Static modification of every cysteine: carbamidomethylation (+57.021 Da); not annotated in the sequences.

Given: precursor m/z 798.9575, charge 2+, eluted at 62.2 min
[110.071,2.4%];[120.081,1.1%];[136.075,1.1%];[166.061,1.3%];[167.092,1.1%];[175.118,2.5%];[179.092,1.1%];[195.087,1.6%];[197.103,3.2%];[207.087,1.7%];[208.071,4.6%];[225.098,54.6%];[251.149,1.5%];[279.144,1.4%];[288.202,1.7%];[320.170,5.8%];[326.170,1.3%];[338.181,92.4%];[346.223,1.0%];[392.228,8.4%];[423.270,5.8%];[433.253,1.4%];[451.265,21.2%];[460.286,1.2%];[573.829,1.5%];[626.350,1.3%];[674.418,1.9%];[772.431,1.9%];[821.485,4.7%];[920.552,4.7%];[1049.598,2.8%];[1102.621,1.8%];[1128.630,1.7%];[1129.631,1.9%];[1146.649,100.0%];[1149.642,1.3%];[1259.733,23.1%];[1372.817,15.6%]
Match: SHLLPEVFTLATLR
Confidence in the match: 99%
Chemical formula: C74H121N19O20; From protein: Polyunsaturated fatty acid lipoxygenase ALOX15B (ALOX15B, O15296); Position in protein: 377-390; Measured neutral mass: 1595.900 Da; Residues whose order the peaks leave open: S1-H2, T9-L10, A11-T12
Assignments:
| m/z | ion |
|---|---|
| 1146.649 | y10 |
| 338.181 | b3 |
| 225.098 | b2 |
| 1259.733 | y11 |
| 451.265 | b4 |
| 1372.817 | y12 |
| 320.170 | b3-H2O |
| 423.270 | a4 |
| 821.485 | y7 |
| 920.552 | y8 |
| 197.103 | a2 |
| 1049.598 | y9 |
| 175.118 | y1 |
| 110.071 | imm(H) |
| 674.418 | y6 |
| 1129.631 | y10-NH3 |
| 207.087 | b2-H2O |
| 1128.630 | y10-H2O |
| 288.202 | y2 |
| 573.829 | y10²⁺ |
| 251.149 | internal-HL |
| 433.253 | b4-H2O |
| 326.170 | internal-PEV |
| 460.286 | y4 |
| 120.081 | imm(F) |

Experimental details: In terms of species, the sample is from Homo sapiens. Acquired with HCD fragmentation.